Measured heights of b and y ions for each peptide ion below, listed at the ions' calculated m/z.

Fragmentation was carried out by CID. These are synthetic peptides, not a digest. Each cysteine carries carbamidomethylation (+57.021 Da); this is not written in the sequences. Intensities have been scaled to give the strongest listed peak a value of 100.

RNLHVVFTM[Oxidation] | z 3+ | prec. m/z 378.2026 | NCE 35
136.079	1	b_2(2+)
166.053	45	y_1
261.151	9	b_4(2+)
267.101	10	y_2
271.151	1	b_2
310.685	6	b_5(2+)
360.219	18	b_6(2+)
384.235	1	b_3
414.169	2	y_3
433.753	54	b_7(2+)
484.277	100	b_8(2+)
513.238	1	y_4
521.294	3	b_4
612.306	1	y_5
620.363	3	b_5
719.431	2	b_6
866.500	1	b_7

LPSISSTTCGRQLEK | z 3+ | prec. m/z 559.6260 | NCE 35
195.123	1	y_3(2+)
211.144	7	b_2
259.153	1	y_4(2+)
276.155	1	y_2
298.176	3	b_3
337.203	1	y_5(2+)
365.714	1	y_6(2+)
389.239	1	y_3
411.260	3	b_4
445.729	3	y_7(2+)
496.253	3	y_8(2+)
498.292	2	b_5
517.298	2	y_4
546.777	7	y_9(2+)
585.324	1	b_6
590.293	8	y_10(2+)
633.809	41	y_11(2+)
644.819	1	b_12(2+)
673.399	1	y_5
686.372	1	b_7
690.351	18	y_12(2+)
701.361	12	b_13(2+)
730.421	2	y_6
733.867	100	y_13(2+)
765.883	6	b_14(2+)
782.393	42	y_14(2+)
787.420	1	b_8
890.451	1	y_7
947.450	1	b_9
991.499	1	y_8
1092.547	1	y_9
1160.573	1	b_11
1266.611	1	y_11
1379.695	1	y_12

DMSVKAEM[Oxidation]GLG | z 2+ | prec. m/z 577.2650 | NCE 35
189.123	2	y_2
246.145	4	y_3
247.075	8	b_2
281.139	1	b_5(2+)
334.107	5	b_3
361.181	30	y_7(2+)
381.179	1	b_7(2+)
393.180	5	y_4
433.175	8	b_4
454.231	6	y_9(2+)
454.696	6	b_8(2+)
483.207	13	b_9(2+)
519.752	21	y_10(2+)
522.223	9	y_5
539.749	100	b_10(2+)
561.270	14	b_5
593.260	5	y_6
632.307	3	b_6
721.355	21	y_7
761.350	10	b_7
820.423	8	y_8
907.455	19	y_9
908.385	24	b_8
965.407	20	b_9
1038.496	1	y_10
1078.491	1	b_10

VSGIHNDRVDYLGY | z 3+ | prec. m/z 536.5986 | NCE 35
182.081	59	y_1
187.108	2	b_2
239.103	100	y_2
244.129	1	b_3
247.640	1	b_5(2+)
304.661	1	b_6(2+)
352.187	8	y_3
357.213	1	b_4
362.175	1	b_7(2+)
440.225	2	b_8(2+)
443.227	1	y_7(2+)
494.272	1	b_5
500.740	1	y_8(2+)
515.250	6	y_4
557.762	1	y_9(2+)
608.315	1	b_6
626.291	1	y_10(2+)
628.805	50	b_11(2+)
682.833	1	y_11(2+)
723.342	6	b_7
729.345	1	y_6
754.860	20	y_13(2+)
879.443	1	b_8
885.446	1	y_7
978.512	1	b_9
1000.473	1	y_8
1093.538	1	b_10
1114.516	1	y_9
1256.602	1	b_11

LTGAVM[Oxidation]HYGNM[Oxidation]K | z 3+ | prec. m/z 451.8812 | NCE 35
147.113	1	y_1
215.139	9	b_2
233.110	1	y_4(2+)
272.160	1	b_3
294.148	1	y_2
314.642	1	y_5(2+)
343.198	1	b_4
363.684	1	b_7(2+)
383.171	1	y_6(2+)
408.191	1	y_3
442.266	1	b_5
445.215	1	b_8(2+)
456.689	1	y_7(2+)
465.213	1	y_4
473.726	1	b_9(2+)
506.223	3	y_8(2+)
530.748	1	b_10(2+)
541.742	1	y_9(2+)
570.252	100	y_10(2+)
589.301	1	b_6
620.776	18	y_11(2+)
628.276	1	y_5
726.360	1	b_7
765.335	1	y_6
912.370	1	y_7
1011.439	1	y_8

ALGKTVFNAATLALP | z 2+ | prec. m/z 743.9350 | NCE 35
229.155	1	y_2
242.150	1	b_3
300.192	1	y_3
359.218	1	b_7(2+)
370.245	1	b_4
413.276	1	y_4
471.293	1	b_5
487.277	1	b_10(2+)
514.324	1	y_5
537.801	1	b_11(2+)
570.361	3	b_6
585.361	8	y_6
594.343	7	b_12(2+)
629.861	68	b_13(2+)
656.398	1	y_7
686.403	100	b_14(2+)
708.417	1	y_14(2+)
717.429	2	b_7
770.441	1	y_8
831.472	2	b_8
902.509	3	b_9
917.509	1	y_9
973.547	2	b_10
1016.578	1	y_10
1074.594	2	b_11
1117.625	1	y_11
1187.678	3	b_12
1245.720	1	y_12
1258.715	8	b_13
1302.742	1	y_13
1371.799	3	b_14

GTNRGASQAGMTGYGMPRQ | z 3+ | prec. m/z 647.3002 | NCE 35
215.114	1	b_4(2+)
266.139	1	y_4(2+)
273.119	1	b_3
279.143	1	b_6(2+)
303.178	2	y_2
376.181	3	y_6(2+)
386.688	1	b_8(2+)
400.230	67	y_3
404.692	4	y_7(2+)
422.207	3	b_9(2+)
429.220	2	b_4
450.718	4	b_10(2+)
455.216	9	y_8(2+)
486.242	3	b_5
516.238	10	b_11(2+)
531.271	22	y_4
549.247	11	y_10(2+)
557.279	20	b_6
566.762	26	b_12(2+)
584.766	3	y_11(2+)
588.292	62	y_5
595.273	18	b_13(2+)
644.311	1	b_7
676.804	49	b_14(2+)
692.311	3	y_13(2+)
705.315	32	b_15(2+)
727.829	8	y_14(2+)
751.356	26	y_6
756.340	4	y_15(2+)
770.835	100	b_16(2+)
772.370	32	b_8
808.377	37	y_7
834.391	3	y_16(2+)
843.407	8	b_9
891.412	3	y_17(2+)
897.412	41	b_18(2+)
900.428	5	b_10
909.425	12	y_8
1031.469	6	b_11
1040.465	2	y_9
1097.487	2	y_10
1132.516	1	b_12
1168.524	1	y_11
1189.538	1	b_13
1383.614	1	y_13